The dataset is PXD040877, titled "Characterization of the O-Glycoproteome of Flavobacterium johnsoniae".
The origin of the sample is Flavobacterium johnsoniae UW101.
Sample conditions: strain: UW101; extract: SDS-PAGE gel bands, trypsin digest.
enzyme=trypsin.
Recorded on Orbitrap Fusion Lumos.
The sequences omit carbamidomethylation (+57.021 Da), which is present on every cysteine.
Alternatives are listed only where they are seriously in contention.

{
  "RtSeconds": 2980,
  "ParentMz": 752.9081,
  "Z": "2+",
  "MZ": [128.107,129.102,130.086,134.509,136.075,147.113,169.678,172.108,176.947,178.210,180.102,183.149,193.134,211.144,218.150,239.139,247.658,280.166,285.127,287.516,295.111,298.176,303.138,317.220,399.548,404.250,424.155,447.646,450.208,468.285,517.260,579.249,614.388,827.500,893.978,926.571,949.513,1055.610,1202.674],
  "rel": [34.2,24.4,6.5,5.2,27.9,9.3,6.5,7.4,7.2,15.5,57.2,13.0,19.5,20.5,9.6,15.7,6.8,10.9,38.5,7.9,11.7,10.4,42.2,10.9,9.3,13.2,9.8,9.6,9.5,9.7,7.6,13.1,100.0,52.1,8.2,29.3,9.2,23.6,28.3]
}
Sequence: [+42.0106]-IM[+15.9949]FEVGGVPLSVAK
Match probability: 90%
Molecular formula: C69H113N15O20S
Backbone bonds with an ion: 9 of 13
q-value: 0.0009
Taxon: Flavobacterium johnsoniae
Residues whose order the peaks leave open: I1-M2, G6-V8, P9-L10
Fragment ions: 128.107 (a_1) | 129.102 (y_1-H2O) | 130.086 (y_1-NH3) | 147.113 (y_1) | 183.149 (int. PL-CO) | 211.144 (int. PL) | 218.150 (y_2) | 239.139 (b_2-CH4SO) | 280.166 (int. PLS-H2O) | 285.127 (b_2-H2O) | 295.111 (int. M[+15.9949]F) | 298.176 (int. PLS) | 303.138 (b_2) | 317.220 (y_3) | 404.250 (y_4) | 424.155 (int. M[+15.9949]FE) | 450.208 (b_3) | 468.285 (int. PLSVA) | 579.249 (b_4) | 614.388 (y_6) | 827.500 (y_9) | 926.571 (y_10) | 1055.610 (y_11) | 1202.674 (y_12)